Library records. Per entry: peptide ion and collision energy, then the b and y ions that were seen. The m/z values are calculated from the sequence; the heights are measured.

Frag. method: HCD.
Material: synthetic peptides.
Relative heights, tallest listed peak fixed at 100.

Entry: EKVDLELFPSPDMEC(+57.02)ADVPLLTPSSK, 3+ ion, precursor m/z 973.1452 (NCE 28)
147.113   1 <y1>
234.145   3 <y2>
258.145   2 <b2>
321.177   3 <y3>
357.213   3 <b3>
418.230   67 <y4>
421.753   19 <y8^2>
472.240   2 <b4>
519.277   26 <y5>
585.324   4 <b5>
632.361   11 <y6>
644.334   2 <y12^2>
685.846   1 <b12^2>
708.856   1 <y13^2>
714.367   7 <b6>
745.445   4 <y7>
751.366   2 <b13^2>
815.887   2 <b14^2>
827.451   17 <b7>
842.498   100 <y8>
880.416   13 <y16^2>
895.902   2 <b15^2>
923.932   2 <y17^2>
931.421   1 <b16^2>
941.567   10 <y9>
972.458   24 <y18^2>
974.519   31 <b8>
988.934   6 <b17^2>
1038.469   4 <b18^2>
1045.992   9 <y19^2>
1056.594   16 <y10>
1071.572   2 <b9>
1127.631   11 <y11>
1143.537   1 <b20^2>
1158.604   7 <b10>
1287.661   9 <y12>
1370.684   3 <b12>
1416.704   3 <y13>
1501.724   2 <b13>
1630.767   2 <b14>
1759.824   1 <y16>

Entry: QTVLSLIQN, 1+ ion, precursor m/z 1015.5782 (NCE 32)
230.114   61 <b2>
261.119   66 <y2>
329.182   100 <b3>
374.203   27 <y3>
442.266   68 <b4>
529.298   55 <b5>
642.382   59 <b6>
755.466   15 <b7>

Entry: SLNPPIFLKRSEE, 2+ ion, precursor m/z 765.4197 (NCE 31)
148.060   1 <y1>
201.123   11 <b2>
315.166   6 <b3>
412.219   1 <b4>
454.745   2 <y7^2>
509.272   1 <b5>
511.287   2 <y8^2>
520.236   4 <y4>
559.814   21 <y9^2>
608.340   100 <y10^2>
622.356   1 <b6>
648.331   5 <y5>
665.362   11 <y11^2>
691.893   1 <b12^2>
721.904   1 <y12^2>
761.415   5 <y6>
769.424   1 <b7>
908.484   12 <y7>
1021.568   5 <y8>
1118.620   27 <y9>
1215.673   29 <y10>
1329.716   5 <y11>